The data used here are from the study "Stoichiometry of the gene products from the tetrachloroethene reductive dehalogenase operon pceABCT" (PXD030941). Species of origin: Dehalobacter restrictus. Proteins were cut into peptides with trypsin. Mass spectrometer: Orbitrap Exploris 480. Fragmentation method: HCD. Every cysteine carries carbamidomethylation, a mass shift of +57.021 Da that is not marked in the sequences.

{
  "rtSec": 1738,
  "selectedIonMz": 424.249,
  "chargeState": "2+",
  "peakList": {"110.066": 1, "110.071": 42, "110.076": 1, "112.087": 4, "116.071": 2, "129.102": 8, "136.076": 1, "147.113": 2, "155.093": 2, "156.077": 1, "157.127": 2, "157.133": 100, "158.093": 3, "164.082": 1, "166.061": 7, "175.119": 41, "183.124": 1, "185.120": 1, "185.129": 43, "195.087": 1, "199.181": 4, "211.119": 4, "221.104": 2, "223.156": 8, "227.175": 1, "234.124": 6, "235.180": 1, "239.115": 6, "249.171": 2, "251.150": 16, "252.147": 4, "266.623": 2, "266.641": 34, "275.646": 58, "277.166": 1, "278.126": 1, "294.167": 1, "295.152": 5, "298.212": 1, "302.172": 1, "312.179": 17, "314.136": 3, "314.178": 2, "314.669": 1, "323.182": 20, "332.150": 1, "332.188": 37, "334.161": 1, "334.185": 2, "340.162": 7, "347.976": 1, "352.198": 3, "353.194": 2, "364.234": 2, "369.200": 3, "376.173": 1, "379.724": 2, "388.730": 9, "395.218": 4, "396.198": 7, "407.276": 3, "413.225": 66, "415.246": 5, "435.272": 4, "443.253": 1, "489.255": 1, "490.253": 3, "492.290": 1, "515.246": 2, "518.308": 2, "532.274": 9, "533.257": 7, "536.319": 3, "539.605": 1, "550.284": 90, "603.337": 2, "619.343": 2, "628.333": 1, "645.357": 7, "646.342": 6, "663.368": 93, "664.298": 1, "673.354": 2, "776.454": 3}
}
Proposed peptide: AILHTHR
Match confidence: 99%
Modified residues: none | Monoisotopic mass: 846.4824 Da | Backbone bonds with an ion: 6 of 6 | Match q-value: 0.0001 | Measured neutral mass: 846.483 Da | Order not fixed by the main ion series: none
Ions assigned: 157.13: a2 | 663.37: y5 | 550.28: y4 | 413.23: y3 | 275.65: y4(2+) | 185.13: b2 | 110.07: H immonium | 175.12: y1 | 332.19: y5(2+) | 266.64: y4-H2O(2+) | 323.18: y5-H2O(2+) | 312.18: y2 | 251.15: internal-LH | 532.27: y4-H2O | 388.73: y6(2+) | 223.16: internal-LH-CO | 645.36: y5-H2O | 533.26: y4-NH3 | 396.20: y3-NH3 | 646.34: y5-NH3 | 239.12: internal-HT | 295.15: y2-NH3 | 415.25: precursor-H2O(2+) | 395.22: y3-H2O | 112.09: R-NH3 immonium | 199.18: internal-IL-CO | 435.27: b4 | 211.12: internal-HT-CO | 407.28: a4 | 352.20: internal-LHT | 158.09: y1-NH3 | 776.45: y6 | 536.32: b5 | 518.31: b5-H2O | 379.72: y6-H2O(2+) | 364.23: internal-ILH | 334.19: internal-LHT-H2O | 221.10: internal-HT-H2O | 489.26: internal-LHTH | 294.17: y2-H2O | 298.21: b3 | 376.17: internal-HTH | 227.18: internal-IL